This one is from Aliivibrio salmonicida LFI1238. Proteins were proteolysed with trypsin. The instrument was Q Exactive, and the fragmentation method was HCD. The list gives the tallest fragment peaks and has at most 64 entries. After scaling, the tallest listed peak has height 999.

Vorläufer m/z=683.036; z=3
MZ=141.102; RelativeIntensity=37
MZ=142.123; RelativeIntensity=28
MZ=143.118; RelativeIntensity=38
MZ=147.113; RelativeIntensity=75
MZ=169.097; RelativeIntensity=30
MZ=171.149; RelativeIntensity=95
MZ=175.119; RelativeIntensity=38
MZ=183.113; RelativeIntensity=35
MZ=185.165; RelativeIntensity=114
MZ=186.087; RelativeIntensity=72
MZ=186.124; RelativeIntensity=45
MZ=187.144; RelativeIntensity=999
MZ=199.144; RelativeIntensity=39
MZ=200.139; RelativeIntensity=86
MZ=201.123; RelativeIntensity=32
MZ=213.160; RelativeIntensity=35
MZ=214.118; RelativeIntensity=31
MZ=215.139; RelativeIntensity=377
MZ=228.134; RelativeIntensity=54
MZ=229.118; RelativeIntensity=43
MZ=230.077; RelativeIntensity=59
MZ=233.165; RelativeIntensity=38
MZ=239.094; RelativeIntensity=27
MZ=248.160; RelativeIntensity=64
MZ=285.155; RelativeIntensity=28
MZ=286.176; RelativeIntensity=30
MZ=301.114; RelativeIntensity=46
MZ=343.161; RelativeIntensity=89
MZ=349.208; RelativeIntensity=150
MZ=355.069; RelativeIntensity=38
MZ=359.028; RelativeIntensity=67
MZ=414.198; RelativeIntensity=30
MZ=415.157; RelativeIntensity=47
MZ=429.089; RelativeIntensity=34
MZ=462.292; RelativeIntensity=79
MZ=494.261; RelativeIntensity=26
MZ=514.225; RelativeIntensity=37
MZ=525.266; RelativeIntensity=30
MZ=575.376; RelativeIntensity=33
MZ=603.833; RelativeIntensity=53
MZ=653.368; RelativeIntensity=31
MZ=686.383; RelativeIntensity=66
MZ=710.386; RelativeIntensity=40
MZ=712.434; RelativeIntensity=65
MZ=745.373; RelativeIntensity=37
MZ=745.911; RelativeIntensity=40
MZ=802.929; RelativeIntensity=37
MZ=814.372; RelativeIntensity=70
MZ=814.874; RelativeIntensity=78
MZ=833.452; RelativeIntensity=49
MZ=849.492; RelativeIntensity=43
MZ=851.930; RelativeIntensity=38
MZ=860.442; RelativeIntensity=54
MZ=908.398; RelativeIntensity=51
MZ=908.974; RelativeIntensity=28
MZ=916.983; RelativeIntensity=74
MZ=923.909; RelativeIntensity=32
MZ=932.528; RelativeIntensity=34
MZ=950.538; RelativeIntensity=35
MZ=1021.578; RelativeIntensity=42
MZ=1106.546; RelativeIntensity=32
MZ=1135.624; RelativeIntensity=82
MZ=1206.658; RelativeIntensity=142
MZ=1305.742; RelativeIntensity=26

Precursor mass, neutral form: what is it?
First m/z − 1.00728, then × 3: 2046.086 Da.

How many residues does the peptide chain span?
A total of 19 residues.

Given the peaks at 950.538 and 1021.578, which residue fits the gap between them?
The two peaks differ by 71.040; this matches alanine (A), residue mass 71.037.

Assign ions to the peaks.
147.113 y1 +K
248.160 y2 +T
349.208 y3 +T
462.292 y4 +I
575.376 y5 +I
712.434 y6 +H
849.492 y7 +H
950.538 y8 +T
1021.578 y9 +A
1135.624 y10 +N
1206.658 y11 +A
603.833 y11 2+
653.368 y12 2+ +V
710.386 y13 2+ +N
745.911 y14 2+ +A
802.929 y15 2+ +N
860.442 y16 2+ +D
916.983 y17 2+ +L
215.139 b2 +TL
932.528 y8-H2O
851.930 y16-NH3 2+
187.144 a2
186.087 NA internal
186.124 NV-CO internal
201.123 LD-CO internal
214.118 NV internal
229.118 LD internal
230.077 DN internal
285.155 ANV internal
301.114 DNA internal
343.161 LDN internal
414.198 LDNA internal
415.157 DNAN internal

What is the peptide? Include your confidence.
* TLLDNANVANATHHIITTK 99%

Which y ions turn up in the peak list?
y1, y2, y3, y4, y5, y6, y7, y8, y9, y10, y11, y12, y13, y14, y15, y16 and y17.

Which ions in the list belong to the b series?
b2.

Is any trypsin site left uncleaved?
Zero.